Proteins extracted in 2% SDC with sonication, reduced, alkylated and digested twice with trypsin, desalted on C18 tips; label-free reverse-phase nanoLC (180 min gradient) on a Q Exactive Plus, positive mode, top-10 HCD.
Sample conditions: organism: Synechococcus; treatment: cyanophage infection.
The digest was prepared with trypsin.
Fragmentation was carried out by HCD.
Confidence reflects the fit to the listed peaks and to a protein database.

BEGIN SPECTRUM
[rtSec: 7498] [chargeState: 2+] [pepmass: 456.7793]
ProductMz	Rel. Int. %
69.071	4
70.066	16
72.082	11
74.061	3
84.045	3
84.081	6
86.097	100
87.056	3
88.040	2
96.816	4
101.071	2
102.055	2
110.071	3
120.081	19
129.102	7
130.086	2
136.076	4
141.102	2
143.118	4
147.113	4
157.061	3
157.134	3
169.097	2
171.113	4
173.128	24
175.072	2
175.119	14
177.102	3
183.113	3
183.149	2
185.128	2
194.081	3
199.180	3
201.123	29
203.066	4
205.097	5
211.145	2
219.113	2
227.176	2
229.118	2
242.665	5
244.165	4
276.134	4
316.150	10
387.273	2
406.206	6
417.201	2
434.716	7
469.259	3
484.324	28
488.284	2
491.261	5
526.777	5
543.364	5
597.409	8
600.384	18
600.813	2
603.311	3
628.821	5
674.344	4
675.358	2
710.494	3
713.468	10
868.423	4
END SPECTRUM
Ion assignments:
- 175.119: y1 +R
- 387.273: y3 +IV
- 484.324: y4 +P
- 242.665: y4^2+
- 597.409: y5 +L
- 710.494: y6 +I
- 203.066: b2 +SD
- 316.150: b3 +I
- 175.072: a2
- 183.149: LP-CO internal
- 199.180: IL-CO internal
- 201.123: DI-CO internal
- 211.145: LP internal
- 227.176: IL internal
- 229.118: DI internal
- 70.066: P immonium
- 72.082: V immonium
- 86.097: L/I immonium
- 88.040: D immonium
Candidate: SDILPIVR
Confidence: 95%
Lower-ranked matches: none
Mods: none | Measured neutral mass: 911.544 Da | Cleavage: one end was not made by the enzyme | Stretches of unproven order: S1-D2, I6-V7